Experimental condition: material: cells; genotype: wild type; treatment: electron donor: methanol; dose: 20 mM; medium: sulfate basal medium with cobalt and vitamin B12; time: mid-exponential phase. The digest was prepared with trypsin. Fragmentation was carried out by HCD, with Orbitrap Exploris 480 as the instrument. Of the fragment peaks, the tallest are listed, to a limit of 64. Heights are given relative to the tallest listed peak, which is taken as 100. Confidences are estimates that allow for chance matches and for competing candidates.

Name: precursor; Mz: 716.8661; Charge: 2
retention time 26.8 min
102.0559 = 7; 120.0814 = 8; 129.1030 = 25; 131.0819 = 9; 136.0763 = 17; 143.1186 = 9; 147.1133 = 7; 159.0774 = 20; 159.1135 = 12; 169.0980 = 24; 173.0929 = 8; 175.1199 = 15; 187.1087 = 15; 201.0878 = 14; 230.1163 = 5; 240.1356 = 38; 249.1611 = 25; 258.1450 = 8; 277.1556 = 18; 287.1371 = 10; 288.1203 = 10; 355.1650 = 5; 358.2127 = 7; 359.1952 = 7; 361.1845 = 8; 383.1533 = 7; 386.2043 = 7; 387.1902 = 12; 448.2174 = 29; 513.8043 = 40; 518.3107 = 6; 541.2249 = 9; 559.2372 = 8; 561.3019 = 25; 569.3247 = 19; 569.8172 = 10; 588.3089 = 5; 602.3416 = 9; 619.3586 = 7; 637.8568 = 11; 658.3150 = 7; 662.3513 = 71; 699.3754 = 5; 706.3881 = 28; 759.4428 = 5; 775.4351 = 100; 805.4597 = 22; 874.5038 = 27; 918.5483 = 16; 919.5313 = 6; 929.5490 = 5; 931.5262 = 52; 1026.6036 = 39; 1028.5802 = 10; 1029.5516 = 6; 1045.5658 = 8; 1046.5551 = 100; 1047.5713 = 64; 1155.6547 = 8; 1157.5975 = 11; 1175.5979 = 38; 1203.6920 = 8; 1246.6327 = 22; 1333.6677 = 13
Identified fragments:
1046.5551 → y10
775.4351 → y7
662.3513 → y6
931.5262 → y9
1175.5979 → y11
240.1356 → b3-H2O
448.2174 → y4
874.5038 → y8
561.3019 → y5
169.0980 → b2-H2O
1246.6327 → y12
159.0774 → internal SA
187.1087 → b2
175.1199 → y1
201.0878 → internal AE
1333.6677 → y13
159.1135 → a2
387.1902 → b4
287.1371 → y2-NH3
288.1203 → internal SAE
131.0819 → internal SA-CO
541.2249 → b6-H2O
173.0929 → internal AE-CO
361.1845 → y3
258.1450 → b3
559.2372 → b6
359.1952 → a4
102.0559 → imm. E
Putative peptide: VSAEN(+0.98)GVLTISGER 0.90
PTMs: deamidation on N5; Molecular formula: C59H101N17O24; Calculated monoisotopic mass: 1431.7205 Da; Precursor error: -2.0 ppm; Bonds covered: 12 of 13; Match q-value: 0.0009; Precursor neutral mass: 1431.718 Da